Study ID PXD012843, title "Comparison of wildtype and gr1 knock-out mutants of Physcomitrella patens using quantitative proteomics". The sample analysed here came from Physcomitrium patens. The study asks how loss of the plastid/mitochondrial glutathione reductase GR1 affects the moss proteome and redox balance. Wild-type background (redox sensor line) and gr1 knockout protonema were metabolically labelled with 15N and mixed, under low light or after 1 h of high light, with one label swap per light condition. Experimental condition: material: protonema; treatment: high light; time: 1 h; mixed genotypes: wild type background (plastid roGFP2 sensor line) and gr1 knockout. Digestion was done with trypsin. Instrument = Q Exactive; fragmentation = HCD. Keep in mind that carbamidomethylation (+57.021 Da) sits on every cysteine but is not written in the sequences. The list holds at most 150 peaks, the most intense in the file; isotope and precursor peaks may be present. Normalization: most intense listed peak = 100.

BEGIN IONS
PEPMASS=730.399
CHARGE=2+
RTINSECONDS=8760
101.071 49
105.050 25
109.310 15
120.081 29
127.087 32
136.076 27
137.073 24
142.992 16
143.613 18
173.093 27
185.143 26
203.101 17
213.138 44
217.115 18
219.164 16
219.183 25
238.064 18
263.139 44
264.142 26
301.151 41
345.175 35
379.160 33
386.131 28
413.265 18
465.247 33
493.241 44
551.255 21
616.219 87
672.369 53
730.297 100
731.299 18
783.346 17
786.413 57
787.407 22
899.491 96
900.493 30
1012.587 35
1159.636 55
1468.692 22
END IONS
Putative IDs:
#1 TAQFLLNPIEASR (high, 99%)
Elemental formula: C65H106N18O20
Calculated mass: 1458.7831 Da
Matched intensity: 35%
Bonds covered: 6 of 12
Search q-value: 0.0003
Source protein: Uncharacterized protein (LOC112292276, A0A2K1JBX2)
Organism: Physcomitrium patens
Observed mass: 1458.783 Da
Order not shown by the fragments: T1-A2, P8-R13
Fragment assignments:
899.491,y8
786.413,y7
1159.636,y10
672.369,y6
101.071,immonium Q
301.151,b3
1012.587,y9
900.493,y8 iso1
120.081,immonium F
173.093,b2